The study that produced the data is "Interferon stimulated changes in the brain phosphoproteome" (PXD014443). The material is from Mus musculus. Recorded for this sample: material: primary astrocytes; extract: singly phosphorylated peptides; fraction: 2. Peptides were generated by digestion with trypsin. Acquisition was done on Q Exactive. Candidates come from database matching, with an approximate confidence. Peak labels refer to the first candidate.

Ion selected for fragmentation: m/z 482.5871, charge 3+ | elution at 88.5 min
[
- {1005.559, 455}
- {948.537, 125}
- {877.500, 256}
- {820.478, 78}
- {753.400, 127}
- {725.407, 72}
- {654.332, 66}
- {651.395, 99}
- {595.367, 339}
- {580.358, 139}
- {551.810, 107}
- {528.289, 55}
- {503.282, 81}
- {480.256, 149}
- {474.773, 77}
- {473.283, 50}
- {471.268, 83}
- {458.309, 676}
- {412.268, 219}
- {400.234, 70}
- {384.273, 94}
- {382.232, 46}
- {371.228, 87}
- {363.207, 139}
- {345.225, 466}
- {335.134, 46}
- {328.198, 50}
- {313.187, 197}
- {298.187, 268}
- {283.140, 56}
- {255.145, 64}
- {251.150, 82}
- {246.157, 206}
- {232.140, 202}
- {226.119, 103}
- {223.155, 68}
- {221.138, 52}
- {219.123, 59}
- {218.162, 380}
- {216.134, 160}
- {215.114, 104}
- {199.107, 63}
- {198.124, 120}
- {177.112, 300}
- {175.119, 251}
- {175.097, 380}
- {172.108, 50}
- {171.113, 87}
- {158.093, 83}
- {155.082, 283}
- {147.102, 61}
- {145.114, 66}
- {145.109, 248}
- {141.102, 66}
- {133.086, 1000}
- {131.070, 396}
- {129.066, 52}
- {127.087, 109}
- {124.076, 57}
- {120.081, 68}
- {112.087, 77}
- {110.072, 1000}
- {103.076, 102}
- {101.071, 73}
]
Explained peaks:
- Imm-H, 110.072
- y4, 458.309
- y3, 345.225
- y11-98, 1005.559
- a1, 218.162
- y5, 595.367
- int PG, 155.082
- y5^2, 298.187
- y9-98, 877.500
- y1, 175.119
- cleaved tag, 145.109
- b1, 246.157
- y2, 232.140
- b8-98, 753.400
- y10-98, 948.537
- int PG-28, 127.087
- y12-98^2, 551.810
- y2-17, 215.114
- int PGA, 226.119
- int LG, 171.113
- b4, 471.268
- y1-17, 158.093
- int HL, 251.150
- y11-98^2, 503.282
- y8-98, 820.478
- Imm-R-17, 112.087
- y10-98^2, 474.773
- int GA-28, 101.071
- b3, 400.234
- int HL-28, 223.155
- b7-98, 654.332
- int PGAG, 283.140
- b5, 528.289
- int GA, 129.066
- y3-17, 328.198
- y7-98^2, 382.232
Best hit: [iTRAQ4plex]-TPGAGGS[Phospho]VHLLGR
Assignment confidence: 99%
Molecular formula: C56[13C]3H101N19[15N]O20P; Mass error: +5.9 ppm; Intensity explained: 61%; Protein match: Formin-2 (Fmn2, Q9JL04); Organism: Mus musculus; Observed mass: 1444.739 Da